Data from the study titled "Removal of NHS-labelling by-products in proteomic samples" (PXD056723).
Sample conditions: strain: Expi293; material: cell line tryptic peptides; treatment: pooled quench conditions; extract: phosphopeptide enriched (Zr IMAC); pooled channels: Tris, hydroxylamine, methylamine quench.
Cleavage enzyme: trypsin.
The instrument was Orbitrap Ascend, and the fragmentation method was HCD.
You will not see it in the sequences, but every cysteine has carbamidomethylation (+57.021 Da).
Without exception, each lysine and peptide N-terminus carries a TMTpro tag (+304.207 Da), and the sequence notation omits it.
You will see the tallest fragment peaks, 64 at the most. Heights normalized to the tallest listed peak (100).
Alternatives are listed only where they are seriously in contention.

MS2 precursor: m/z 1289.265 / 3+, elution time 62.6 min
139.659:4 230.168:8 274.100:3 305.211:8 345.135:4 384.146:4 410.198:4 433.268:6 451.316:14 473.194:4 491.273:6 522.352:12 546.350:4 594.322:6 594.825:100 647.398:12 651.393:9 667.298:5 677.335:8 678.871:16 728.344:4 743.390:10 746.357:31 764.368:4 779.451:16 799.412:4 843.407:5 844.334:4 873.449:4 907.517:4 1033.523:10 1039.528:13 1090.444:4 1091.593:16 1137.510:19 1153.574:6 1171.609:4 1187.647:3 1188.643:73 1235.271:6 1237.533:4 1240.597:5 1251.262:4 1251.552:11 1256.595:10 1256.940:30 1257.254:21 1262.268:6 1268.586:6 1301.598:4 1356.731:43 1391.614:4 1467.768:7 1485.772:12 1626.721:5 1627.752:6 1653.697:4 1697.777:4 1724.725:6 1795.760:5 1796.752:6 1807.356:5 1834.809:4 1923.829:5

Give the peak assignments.
594.83 = y9++; 1188.64 = y9; 1356.73 = y11; 746.36 = b5-H3PO4; 1256.94 = p-H3PO4+++ iso1; 1137.51 = b8; 779.45 = y5; 678.87 = y11++; 1091.59 = y8; 451.32 = y1; 1039.53 = b8-H3PO4; 522.35 = y2; 1485.77 = y12; 1251.55 = b9; 1256.60 = p-H3PO4+++; 743.39 = y12++; 651.39 = y3; 305.21 = whole tag; 677.34 = b4; 1467.77 = y12-H2O; 1796.75 = b15 iso1; 1724.73 = b14; 491.27 = b2; 1153.57 = b9-H3PO4; 1626.72 = b14-H3PO4; 843.41 = b6-H3PO4; 1923.83 = b17; 1795.76 = b15; 1171.61 = y9-NH3; 907.52 = y6; 1653.70 = b13; 410.20 = int(PPSQ); 345.14 = int(ATGD); 844.33 = b5; 1391.61 = b11-H2O; 1697.78 = b15-H3PO4; 274.10 = int(GTD)

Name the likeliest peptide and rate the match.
{"GEGES[Phospho]PPVNGTDEAAGATGDAIEPAPPSQGAEAK": "confident, 99%"}